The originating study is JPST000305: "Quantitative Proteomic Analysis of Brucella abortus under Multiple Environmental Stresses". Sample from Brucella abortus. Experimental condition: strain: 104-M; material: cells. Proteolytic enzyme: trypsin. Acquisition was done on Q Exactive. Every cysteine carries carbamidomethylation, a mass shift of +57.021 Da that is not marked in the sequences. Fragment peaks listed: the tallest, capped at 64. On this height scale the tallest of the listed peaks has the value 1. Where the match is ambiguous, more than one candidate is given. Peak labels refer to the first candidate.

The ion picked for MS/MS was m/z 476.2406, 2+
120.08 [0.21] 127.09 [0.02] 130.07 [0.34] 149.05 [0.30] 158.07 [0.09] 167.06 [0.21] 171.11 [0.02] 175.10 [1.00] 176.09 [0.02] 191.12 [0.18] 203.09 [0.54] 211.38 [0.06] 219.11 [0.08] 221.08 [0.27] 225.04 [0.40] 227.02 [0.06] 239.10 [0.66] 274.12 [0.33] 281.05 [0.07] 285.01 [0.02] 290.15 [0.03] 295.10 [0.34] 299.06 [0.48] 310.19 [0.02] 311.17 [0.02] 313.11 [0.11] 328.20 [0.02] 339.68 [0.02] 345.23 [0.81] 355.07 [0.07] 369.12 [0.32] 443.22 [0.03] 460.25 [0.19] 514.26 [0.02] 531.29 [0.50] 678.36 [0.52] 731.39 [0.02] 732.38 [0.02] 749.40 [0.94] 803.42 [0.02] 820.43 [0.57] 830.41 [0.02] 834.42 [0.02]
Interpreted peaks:
749.40  y7
345.23  y3
820.43  y8
203.09  b2
678.36  y6
531.29  y5
274.12  b3
120.08  imm F
460.25  y4
191.12  int AF-CO
219.11  int AF
290.15  int AAF
443.22  y4-NH3
339.68  y6 2+
514.26  y5-NH3
731.39  y7-H2O
328.20  y3-NH3
171.11  int GI
Likeliest peptide: MAAFADGIR 0.99
Mods: none
Theoretical neutral mass: 950.4644 Da
Precursor error: +2.4 ppm
Intensity explained: 50%
Backbone bonds with an ion: 6 of 8
Protein match: Glucose-6-phosphate isomerase (pgi, Q57F73)
Location: 126-134
Neutral mass: 950.467 Da